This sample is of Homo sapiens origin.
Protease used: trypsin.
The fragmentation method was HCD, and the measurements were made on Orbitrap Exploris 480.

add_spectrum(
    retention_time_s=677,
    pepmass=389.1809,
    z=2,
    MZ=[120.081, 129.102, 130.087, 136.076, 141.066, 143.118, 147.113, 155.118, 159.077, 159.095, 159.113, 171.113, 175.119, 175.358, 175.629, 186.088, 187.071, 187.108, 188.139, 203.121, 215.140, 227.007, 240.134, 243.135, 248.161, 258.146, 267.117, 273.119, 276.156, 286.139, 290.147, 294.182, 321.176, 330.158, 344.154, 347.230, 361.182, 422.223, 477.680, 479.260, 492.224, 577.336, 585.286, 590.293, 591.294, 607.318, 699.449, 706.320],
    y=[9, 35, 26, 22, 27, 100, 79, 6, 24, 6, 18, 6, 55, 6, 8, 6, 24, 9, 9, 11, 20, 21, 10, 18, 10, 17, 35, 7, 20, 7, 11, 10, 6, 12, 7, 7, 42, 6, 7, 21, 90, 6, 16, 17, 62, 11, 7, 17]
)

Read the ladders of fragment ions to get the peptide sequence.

Given a precursor m/z of 389.1809 and a charge of 2+, the neutral mass equals 776.347 Da.

From the C-terminus, the y series, with water plus one proton (19.018) as its origin:
y1 175.119: +156.101 = R
y2 290.147: +115.028 = D
y3 361.182: +71.035 = A
y4 492.224: +131.042 = M
y5 591.294: +99.070 = V
y6 706.320: +115.026 = D
Gap between the last y ion and the whole peptide (MH+): 71.03 = A

b series, N-terminal residue first, counted from a proton (1.007):
b(n) 187.071: +186.064 = possibly W, or A + D, or E + G
b(n) 286.139: +99.068 = V

This spectrum was matched to ADVMADR, which has a computed mass of 776.349 Da.

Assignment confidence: confident, 99%
Explained peaks: 492.224 = y4, 591.294 = y5, 175.119 = y1, 361.182 = y3, 159.077 = a2, 187.071 = b2, 258.146 = a3, 706.320 = y6, 290.147 = y2, 344.154 = y3-NH3, 273.119 = y2-NH3, 286.139 = b3